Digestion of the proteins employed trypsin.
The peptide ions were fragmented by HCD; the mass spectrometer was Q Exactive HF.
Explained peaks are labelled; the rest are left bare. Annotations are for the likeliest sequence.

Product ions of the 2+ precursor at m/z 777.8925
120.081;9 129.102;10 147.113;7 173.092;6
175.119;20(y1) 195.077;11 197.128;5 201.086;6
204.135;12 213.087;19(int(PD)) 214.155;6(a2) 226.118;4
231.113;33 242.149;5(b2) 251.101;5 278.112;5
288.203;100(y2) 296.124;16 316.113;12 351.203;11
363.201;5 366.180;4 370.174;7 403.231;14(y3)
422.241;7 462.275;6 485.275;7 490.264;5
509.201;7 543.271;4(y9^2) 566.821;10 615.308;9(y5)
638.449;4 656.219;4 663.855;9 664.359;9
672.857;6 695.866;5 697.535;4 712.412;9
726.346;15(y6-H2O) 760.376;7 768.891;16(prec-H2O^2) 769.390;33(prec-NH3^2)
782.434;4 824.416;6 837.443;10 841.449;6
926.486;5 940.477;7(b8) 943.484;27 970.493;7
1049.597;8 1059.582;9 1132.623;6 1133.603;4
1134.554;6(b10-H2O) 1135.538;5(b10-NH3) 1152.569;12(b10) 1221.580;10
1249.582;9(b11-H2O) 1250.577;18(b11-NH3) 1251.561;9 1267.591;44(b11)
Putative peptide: QLVEQGREPDDLR
Confidence: fairly confident, 90%
Mods: none | Elemental formula: C64H107N21O24 | Error: -6.0 ppm | Bond coverage: 6 of 12 | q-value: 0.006